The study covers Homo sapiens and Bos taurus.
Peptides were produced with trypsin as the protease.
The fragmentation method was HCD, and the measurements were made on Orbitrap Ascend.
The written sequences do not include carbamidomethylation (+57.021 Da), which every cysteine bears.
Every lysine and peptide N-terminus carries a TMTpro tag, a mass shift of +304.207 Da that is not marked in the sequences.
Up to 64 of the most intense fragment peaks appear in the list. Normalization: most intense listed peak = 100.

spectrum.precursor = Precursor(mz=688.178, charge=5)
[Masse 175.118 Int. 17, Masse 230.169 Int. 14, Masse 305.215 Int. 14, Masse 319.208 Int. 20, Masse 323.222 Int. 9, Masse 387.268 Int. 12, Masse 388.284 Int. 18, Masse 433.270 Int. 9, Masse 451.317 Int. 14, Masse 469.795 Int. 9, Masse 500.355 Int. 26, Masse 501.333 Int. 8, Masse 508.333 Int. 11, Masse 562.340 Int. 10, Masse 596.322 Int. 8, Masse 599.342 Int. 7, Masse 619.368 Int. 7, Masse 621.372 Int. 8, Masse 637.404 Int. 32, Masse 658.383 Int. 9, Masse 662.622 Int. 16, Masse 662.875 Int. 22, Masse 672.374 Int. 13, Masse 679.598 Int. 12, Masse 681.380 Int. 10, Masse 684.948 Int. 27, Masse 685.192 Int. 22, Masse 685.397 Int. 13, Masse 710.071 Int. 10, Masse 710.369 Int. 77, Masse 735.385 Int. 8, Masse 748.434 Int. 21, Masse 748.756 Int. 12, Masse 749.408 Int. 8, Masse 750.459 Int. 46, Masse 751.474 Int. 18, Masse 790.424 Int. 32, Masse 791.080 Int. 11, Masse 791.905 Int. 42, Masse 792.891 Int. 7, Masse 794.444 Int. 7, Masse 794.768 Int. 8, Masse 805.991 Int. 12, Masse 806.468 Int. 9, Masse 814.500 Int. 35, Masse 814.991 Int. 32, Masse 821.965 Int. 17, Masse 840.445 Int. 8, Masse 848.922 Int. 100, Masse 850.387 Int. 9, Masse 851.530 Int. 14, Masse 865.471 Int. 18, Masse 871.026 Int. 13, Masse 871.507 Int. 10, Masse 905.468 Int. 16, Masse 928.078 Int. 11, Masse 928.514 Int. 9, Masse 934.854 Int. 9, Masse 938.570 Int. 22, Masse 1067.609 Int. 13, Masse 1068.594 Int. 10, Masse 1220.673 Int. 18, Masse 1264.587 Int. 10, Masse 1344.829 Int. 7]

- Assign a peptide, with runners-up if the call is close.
  QLEDGRTLSDYNIQKESTLHLVLR
Match confidence: 0.99

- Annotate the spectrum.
  b12^2 848.922 | b10^2 710.369 | y10^2 750.459 | b11^2 791.905 | y11^2 814.500 | y5 637.404 | b4 790.424 | y4 500.355 | y8 938.570 | y5^2 319.208 | y1 175.118 | b13^2 905.468 | y7 851.530 | y9 1067.609 | y12^2 871.026 | y3 387.268 | y11-17^2 805.991 | b1 433.270 | b3-17 658.383 | y8^2 469.795

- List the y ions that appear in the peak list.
  y1, y3, y4, y5, y7, y8, y9, y10, y11 and y12.

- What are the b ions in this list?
  b1, b4, b10, b11, b12 and b13.

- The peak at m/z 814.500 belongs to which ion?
  m/z 814.500, ion y11^2, the last 11 residues (QKESTLHLVLR), charge 2+.